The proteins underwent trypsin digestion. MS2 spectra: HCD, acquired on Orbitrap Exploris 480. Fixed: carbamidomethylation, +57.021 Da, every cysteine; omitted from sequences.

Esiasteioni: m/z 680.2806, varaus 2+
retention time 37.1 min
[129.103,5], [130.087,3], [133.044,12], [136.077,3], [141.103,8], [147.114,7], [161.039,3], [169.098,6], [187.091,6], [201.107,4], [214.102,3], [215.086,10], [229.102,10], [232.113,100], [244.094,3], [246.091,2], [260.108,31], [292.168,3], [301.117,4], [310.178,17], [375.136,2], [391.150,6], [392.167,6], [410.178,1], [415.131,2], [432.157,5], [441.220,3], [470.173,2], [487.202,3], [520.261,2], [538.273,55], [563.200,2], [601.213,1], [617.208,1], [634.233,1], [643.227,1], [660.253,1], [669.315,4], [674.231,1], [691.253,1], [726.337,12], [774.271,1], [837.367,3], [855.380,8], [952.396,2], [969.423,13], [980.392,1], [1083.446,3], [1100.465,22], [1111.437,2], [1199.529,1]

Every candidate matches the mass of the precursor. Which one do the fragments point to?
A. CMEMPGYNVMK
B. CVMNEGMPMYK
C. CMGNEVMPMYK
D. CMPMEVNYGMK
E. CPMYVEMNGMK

B fits best. Matched fragment ions of the b and y series: 2 for A, 14 for B, 7 for C, 2 for D and 2 for E.

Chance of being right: 99%
What each peak is: y1 147.114, y2 310.178, y3 441.220, y4 538.273, y5 669.315, y6 726.337, y7 855.380, y8 969.423, y9 1100.465, y10 1199.529, b2 260.108, b3 391.150, b5 634.233, b6 691.253, y1-H2O 129.103, y1-NH3 130.087, y2-H2O 292.168, y4-H2O 520.261, y7-H2O 837.367, y8-NH3 952.396, y9-NH3 1083.446, b5-NH3 617.208, b6-NH3 674.231, a1 133.044, a2 232.113, MP-CO internal 201.107, MP internal 229.102, NE internal 244.094, MN internal 246.091, NEG internal 301.117, MNE internal 375.136, PMY internal 392.167, MNEG internal 432.157, imm. Y 136.077